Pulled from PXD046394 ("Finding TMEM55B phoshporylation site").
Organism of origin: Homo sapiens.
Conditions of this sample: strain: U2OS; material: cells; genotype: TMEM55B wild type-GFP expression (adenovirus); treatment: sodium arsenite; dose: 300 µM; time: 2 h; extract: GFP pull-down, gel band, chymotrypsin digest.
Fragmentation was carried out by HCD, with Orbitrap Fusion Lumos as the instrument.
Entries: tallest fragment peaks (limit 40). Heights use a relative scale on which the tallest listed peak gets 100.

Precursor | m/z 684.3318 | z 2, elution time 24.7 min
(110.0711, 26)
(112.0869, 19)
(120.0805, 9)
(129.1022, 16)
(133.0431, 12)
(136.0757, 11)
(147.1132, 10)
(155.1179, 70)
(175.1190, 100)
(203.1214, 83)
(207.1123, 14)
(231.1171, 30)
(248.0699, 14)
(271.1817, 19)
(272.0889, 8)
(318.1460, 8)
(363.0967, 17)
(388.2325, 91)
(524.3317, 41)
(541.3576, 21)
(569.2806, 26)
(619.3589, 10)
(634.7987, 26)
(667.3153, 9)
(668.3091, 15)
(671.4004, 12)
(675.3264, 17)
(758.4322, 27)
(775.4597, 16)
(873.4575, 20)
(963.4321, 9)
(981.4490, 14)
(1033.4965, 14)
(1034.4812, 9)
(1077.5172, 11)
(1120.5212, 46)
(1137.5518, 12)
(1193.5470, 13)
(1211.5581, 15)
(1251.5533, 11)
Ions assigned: 175.12 [y1+] | 541.36 [y4+] | 775.46 [y6+] | 388.23 [y6++] | 1137.55 [y9+] | 569.28 [y9++] | 634.80 [y10++] | 231.12 [b2+] | 318.15 [b3+] | 1193.55 [b10+] | 524.33 [y4-NH3+] | 671.40 [y5-NH3+] | 758.43 [y6-NH3+] | 873.46 [y7-NH3+] | 1033.50 [y8-NH3+] | 1120.52 [y9-NH3+] | 1251.55 [y10-NH3+] | 203.12 [a2+] | 675.33 [precursor-H2O++] | 248.07 [SC[+57.0215] internal] | 363.10 [SC[+57.0215]D internal] | 112.09 [immonium R-NH3] | 120.08 [immonium F] | 133.04 [immonium C(cam)]
ID: VMSC[+57.0215]DSFPIRR 99%
Precursor error: +0.3 ppm
Backbone bonds with an ion: 6 of 10
From protein: Zinc finger CCCH-type antiviral protein 1 (ZC3HAV1, Q7Z2W4)
Protein positions: 578-588